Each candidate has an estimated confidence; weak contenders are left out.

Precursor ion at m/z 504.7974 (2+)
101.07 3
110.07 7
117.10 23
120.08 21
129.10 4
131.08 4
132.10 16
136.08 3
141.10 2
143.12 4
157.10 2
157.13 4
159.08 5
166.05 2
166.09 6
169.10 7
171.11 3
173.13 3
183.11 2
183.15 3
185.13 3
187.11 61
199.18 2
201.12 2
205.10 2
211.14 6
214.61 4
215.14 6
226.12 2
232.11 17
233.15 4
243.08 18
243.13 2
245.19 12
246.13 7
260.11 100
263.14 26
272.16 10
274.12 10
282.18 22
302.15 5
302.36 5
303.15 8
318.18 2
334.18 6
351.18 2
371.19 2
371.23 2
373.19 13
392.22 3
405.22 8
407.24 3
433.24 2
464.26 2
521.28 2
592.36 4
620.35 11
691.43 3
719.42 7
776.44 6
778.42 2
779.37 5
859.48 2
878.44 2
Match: GVLHGGVVGTL
Probability: 99%
PTMs: none
Calculated mass: 1007.5764 Da
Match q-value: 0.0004
Organism: Legionella pneumophila
Peptide ends: one end was not made by the enzyme
Fragment assignments: 132.10 y1, 233.15 y2, 157.10 b2, 407.24 b4, 464.26 b5, 521.28 b6, 620.35 b7, 719.42 b8, 776.44 b9, 215.14 y2-H2O, 272.16 y3-H2O, 371.23 y4-H2O, 859.48 b10-H2O, 129.10 a2, 592.36 a7, 691.43 a8, 110.07 imm H

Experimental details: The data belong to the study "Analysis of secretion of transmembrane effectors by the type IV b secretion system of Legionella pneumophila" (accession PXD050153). This one is from Legionella pneumophila. The proteins were cleaved with trypsin. Instrument: Q Exactive; fragmentation: HCD.